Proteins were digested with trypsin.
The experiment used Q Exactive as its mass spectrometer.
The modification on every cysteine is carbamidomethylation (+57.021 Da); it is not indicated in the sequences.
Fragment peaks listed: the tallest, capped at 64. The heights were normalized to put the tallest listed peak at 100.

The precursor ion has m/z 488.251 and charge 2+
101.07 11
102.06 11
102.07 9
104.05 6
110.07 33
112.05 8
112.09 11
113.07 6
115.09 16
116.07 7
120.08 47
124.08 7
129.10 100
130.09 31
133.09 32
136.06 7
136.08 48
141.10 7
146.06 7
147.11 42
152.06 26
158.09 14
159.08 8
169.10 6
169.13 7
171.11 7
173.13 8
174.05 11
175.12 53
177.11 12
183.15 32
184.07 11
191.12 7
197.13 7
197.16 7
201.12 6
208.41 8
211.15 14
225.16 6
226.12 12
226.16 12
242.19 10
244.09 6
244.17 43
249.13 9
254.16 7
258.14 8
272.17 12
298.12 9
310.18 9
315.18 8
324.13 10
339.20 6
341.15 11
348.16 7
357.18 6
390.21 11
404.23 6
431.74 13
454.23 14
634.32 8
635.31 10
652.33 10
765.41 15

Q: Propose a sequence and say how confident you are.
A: LPQDFMPK (high)

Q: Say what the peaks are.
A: y1 (147.11), y2 (244.17), b2 (211.15), b3 (339.20), b4 (454.23), y1-18 (129.10), y1-17 (130.09), y2-18 (226.16), a2 (183.15), int(PQD) (341.15), immonium Q (101.07), immonium M (104.05), immonium F (120.08)

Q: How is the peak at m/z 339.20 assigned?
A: That peak, m/z 339.20, is b3: the first 3 residues (LPQ), charge 1+.

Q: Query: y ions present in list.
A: y1 and y2.

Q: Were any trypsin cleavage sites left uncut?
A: No missed cleavages.

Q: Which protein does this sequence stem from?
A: Valine--tRNA ligase, mitochondrial (cyt-20, P28350), residues 794 to 801.